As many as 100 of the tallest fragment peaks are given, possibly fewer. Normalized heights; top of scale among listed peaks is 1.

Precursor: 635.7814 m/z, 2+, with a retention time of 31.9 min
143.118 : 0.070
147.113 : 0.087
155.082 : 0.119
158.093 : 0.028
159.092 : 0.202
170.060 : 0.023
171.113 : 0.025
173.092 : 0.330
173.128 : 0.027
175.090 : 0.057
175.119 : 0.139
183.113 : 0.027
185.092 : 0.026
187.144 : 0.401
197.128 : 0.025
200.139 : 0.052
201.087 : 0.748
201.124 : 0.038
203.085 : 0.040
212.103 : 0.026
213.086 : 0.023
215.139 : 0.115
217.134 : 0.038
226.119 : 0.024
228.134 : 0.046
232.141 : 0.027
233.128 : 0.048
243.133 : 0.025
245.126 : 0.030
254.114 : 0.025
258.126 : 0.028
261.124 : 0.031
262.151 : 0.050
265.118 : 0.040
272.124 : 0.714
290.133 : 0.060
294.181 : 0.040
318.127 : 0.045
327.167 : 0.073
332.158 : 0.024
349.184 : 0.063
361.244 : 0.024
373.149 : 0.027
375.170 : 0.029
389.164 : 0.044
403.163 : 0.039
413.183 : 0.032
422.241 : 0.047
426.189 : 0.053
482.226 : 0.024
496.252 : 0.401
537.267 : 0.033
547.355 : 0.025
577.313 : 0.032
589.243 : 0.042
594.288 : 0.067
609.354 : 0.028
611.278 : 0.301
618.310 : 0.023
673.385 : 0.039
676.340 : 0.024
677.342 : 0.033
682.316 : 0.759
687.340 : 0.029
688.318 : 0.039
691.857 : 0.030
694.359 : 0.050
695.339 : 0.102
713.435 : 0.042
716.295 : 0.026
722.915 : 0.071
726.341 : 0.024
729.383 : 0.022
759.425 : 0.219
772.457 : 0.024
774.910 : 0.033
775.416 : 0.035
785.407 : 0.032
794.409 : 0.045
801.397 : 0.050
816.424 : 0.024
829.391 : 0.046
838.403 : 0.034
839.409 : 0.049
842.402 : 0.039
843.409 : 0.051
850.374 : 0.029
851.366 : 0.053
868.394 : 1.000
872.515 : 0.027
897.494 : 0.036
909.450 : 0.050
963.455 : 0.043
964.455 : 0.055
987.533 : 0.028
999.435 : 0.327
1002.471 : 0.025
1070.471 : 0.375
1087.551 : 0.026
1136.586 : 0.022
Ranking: {"AEAMWADFSSR": "99%"}
Modifications: none
Elemental formula: C55H79N15O18S
Theoretical neutral mass: 1269.5448 Da
Error: +2.7 ppm
Intensity explained: 64%
Observed mass: 1269.548 Da
Residues whose order the peaks leave open: A1-E2
Fragment assignments:
ion	m/z
y7	868.394
y6	682.316
b2	201.087
b3	272.124
y4	496.252
y9	1070.471
a2	173.092
y8	999.435
y5	611.278
W immonium	159.092
y1	175.119
y3	349.184
internal MW-CO	290.133
internal AM-CO	175.090
y7-NH3^2+	426.189
y7-NH3	851.366
y2	262.151
internal MW	318.127
internal AMW	389.164
b5	589.243
internal AM	203.085
b4	403.163
y2-NH3	245.126
a4	375.170
y1-NH3	158.093
internal WAD	373.149
b3-H2O	254.114
y3-NH3	332.158

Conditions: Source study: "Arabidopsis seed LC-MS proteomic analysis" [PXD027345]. Organism of origin: Arabidopsis thaliana. Sample conditions: strain: Columbia-0; material: germinating seeds; genotype: wild type; extract: total protein, chloroform/methanol precipitation, tryptic digest. Digestion was done with trypsin. Note that the data were acquired on Q Exactive HF with HCD fragmentation.